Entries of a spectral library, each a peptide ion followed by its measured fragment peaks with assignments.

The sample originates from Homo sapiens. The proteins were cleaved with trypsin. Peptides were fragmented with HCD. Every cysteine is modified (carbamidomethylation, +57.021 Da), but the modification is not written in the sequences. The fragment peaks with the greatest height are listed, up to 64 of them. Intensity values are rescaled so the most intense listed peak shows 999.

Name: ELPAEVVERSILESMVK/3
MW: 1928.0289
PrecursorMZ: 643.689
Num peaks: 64
102.06 93 a1
102.07 23
104.05 60 imm(M)
110.07 44
120.08 146
128.07 34
129.07 38
129.10 166 y1-H2O
130.07 26
130.09 134 y1-NH3
133.09 86
136.08 57
141.07 36
141.10 190 internal-PA-CO
143.12 26
147.11 258 y1
169.10 222 internal-PA
173.13 68 internal-SI-CO
177.11 32
183.15 23
197.13 192
201.09 52 internal-AE
201.12 45 internal-SI
215.14 676 a2
219.17 25
225.12 87 b2-H2O
226.18 104
243.13 137 b2
246.18 118 y2
298.14 190 internal-PAE
322.18 48 b3-H2O
369.21 27
377.22 23 y3
397.21 60 internal-PAEV
425.73 24
434.73 30
464.26 91 y4
491.27 32
531.80 38 y9++
547.81 38
556.97 50
562.98 999 y15+++
583.22 36
593.30 45 y5
596.33 40 y10++
612.33 48 b11++
645.86 184 y11++
646.85 113
655.85 112
695.39 246 y12++
706.38 68 y6
712.37 29
750.42 30
750.92 67
759.92 420 y13++
765.38 27
795.43 460 y14++
835.45 30 y15-NH3++
843.96 712 y15++
981.53 26
1094.62 23
1223.66 32 b11
1310.69 35
1441.73 31
Match confidence: very likely, 90%

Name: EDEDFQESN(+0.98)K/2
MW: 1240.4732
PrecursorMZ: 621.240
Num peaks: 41
100.13 98
102.06 619 a1
110.07 146
120.08 507 imm(F)
124.13 88
129.10 202 y1-H2O
130.09 206 y1-NH3
147.11 558 y1
181.06 466
194.31 104
194.32 118
199.07 651
205.21 88
214.20 100
217.08 177 a2
227.07 999 b2-H2O
235.11 133
239.24 101
245.08 535 b2
262.14 192 y2
270.73 108
302.97 105
349.17 697 y3
356.11 393 b3-H2O
381.14 134
382.05 131
407.12 142
460.20 161 y4-H2O
471.14 388 b4-H2O
478.21 580 y4
522.24 113
557.32 156
588.26 333 y5-H2O
589.25 621 y5-NH3
606.27 510 y5
713.44 102
753.34 940 y6
868.37 790 y7
979.39 175 y8-H2O
997.41 448 y8
1112.43 104 y9
Match confidence: near certain, 99%